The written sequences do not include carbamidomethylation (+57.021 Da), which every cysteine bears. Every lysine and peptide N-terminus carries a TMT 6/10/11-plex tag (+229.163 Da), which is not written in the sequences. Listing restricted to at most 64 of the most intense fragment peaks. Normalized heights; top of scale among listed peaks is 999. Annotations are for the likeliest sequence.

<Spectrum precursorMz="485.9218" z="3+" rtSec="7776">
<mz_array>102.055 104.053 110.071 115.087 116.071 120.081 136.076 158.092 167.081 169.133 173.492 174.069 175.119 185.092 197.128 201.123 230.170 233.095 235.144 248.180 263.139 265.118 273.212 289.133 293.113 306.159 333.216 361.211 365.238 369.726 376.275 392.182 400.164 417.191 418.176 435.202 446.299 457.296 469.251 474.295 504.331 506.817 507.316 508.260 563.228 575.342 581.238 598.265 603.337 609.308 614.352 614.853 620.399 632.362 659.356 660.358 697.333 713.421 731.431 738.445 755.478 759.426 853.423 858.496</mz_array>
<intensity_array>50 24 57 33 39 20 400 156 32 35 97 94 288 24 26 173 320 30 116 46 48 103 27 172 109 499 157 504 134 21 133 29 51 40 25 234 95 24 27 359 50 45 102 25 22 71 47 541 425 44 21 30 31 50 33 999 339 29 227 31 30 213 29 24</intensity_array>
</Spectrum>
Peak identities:
175.119: y(1) +R
306.159: y(2) +M
435.202: y(3) +E
598.265: y(4) +Y
697.333: y(5) +V
853.423: y(7) +GV
361.211: b(1) +M
474.295: b(2) +I
603.337: b(3) +E
660.358: b(4) +G
759.426: b(5) +V
858.496: b(6) +V
158.092: y(1)-NH3
289.133: y(2)-NH3
417.191: y(3)-H2O
418.176: y(3)-NH3
581.238: y(4)-NH3
333.216: a(1)
446.299: a(2)
575.342: a(3)
632.362: a(4)
731.431: a(5)
235.144: internal-VY-CO
263.139: internal-VY
265.118: internal-YE-CO
293.113: internal-YE
392.182: internal-VYE
102.055: immonium E
104.053: immonium M
136.076: immonium Y
230.170: whole tag
Best candidate: MIEGVVYEMR
Estimated confidence: very high
Modifications: only the fixed ones
Elemental formula: C61[13C]4H107N14[15N]O18S2
Precursor error: -2.0 ppm
Intensity explained: 81%
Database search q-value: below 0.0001
Neutral mass: 1454.744 Da
Stretches of unproven order: none

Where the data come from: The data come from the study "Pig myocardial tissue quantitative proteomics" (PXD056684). This one is from Sus scrofa domesticus. Sample details: strain: Large White; material: myocardial tissue. Proteolysis: trypsin. The instrument was Orbitrap Fusion, and the fragmentation method was HCD.